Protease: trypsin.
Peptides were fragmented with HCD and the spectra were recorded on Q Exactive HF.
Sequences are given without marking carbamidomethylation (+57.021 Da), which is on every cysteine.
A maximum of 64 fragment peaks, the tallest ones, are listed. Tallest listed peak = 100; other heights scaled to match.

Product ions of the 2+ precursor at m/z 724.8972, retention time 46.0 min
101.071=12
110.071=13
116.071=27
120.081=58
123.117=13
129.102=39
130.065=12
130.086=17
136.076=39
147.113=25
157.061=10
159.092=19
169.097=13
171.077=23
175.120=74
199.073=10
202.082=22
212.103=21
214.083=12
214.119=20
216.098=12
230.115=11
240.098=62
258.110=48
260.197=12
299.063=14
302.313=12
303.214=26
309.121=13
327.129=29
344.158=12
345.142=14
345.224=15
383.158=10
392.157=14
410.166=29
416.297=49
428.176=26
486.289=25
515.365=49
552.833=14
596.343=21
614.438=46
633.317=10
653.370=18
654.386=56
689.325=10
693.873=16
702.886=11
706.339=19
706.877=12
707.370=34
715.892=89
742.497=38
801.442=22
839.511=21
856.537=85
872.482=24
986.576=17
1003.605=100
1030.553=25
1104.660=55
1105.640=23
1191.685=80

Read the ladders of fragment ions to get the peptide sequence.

Since the precursor at m/z 724.8972 has charge 2+, its neutral mass is 1447.780 Da.

y series read C-terminus first; origin at water plus a proton (19.018):
y1 175.120: +156.102 = R
y2 303.214: +128.094 = K
y3 416.297: +113.083 = L/I
y4 515.365: +99.068 = V
y5 614.438: +99.073 = V
y6 742.497: +128.059 = Q
y7 856.537: +114.040 = N
y8 1003.605: +147.068 = F
y9 1104.660: +101.055 = T
y10 1191.685: +87.025 = S
From: last y ion; to: whole peptide (MH+); difference: 257.10 = a gap that could be A + W, or C(+57.02) + P, or E + Q

b series, N-terminal residue first, counted from a proton (1.007):
b2 258.110: +257.103 = a gap that could be A + W, or C(+57.02) + P, or E + Q
b3 345.142: +87.032 = S

Together the steps give {257.103}STFNQVVLKR, with each open stretch written as its mass. I and L are not distinguished.

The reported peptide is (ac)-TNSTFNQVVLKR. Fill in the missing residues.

- (ac)-TN: calculated 257.101, observed 257.103
Peptide mass: 1447.778 Da (calculated).

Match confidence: 90%
Ion assignments: 1003.605 y8, 715.892 parent-H2O²⁺, 856.537 y7, 1191.685 y10, 175.120 y1, 240.098 b2-H2O, 120.081 imm F, 1104.660 y9, 515.365 y4, 416.297 y3, 258.110 b2, 614.438 y5, 742.497 y6, 327.129 b3-H2O, 116.071 a1, 428.176 b4-H2O, 303.214 y2, 202.082 internal NS, 596.343 y10²⁺, 839.511 y7-NH3, 653.370 y11²⁺, 986.576 y8-NH3, 345.142 b3, 552.833 y9²⁺, 101.071 imm Q, 230.115 a2